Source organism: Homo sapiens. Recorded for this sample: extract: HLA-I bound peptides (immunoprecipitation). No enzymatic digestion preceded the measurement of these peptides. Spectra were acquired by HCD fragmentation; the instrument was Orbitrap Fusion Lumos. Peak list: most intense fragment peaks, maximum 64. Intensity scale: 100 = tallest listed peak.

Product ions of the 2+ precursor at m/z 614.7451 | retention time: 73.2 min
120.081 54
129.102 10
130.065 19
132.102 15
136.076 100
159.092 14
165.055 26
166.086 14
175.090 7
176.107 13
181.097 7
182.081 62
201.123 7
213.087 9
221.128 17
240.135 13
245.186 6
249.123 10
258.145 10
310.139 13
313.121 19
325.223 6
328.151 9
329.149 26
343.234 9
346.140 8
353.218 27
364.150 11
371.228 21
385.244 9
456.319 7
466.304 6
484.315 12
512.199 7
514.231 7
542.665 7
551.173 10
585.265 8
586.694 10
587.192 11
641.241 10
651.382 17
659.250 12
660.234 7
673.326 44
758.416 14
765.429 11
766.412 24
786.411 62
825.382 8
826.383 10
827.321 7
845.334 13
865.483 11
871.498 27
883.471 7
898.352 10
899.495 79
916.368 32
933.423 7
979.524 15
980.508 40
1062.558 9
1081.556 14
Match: ESDPTEWAMY
ID confidence: 0.90
Elemental formula: C54H73N11O20S
Calculated mass: 1227.4754 Da
Matched intensity: 28%
Observed mass: 1227.476 Da
Assigned peaks: 136.076 is imm. Y, 159.092 is imm. W, 182.081 is y1, 310.139 is int(PTE-H2O), 313.121 is y2, 328.151 is int(PTE), 512.199 is b5-H2O, 514.231 is int(PTEW), 585.265 is int(PTEWA), 641.241 is b6-H2O, 659.250 is b6, 827.321 is b7-H2O, 845.334 is b7, 898.352 is b8-H2O, 916.368 is b8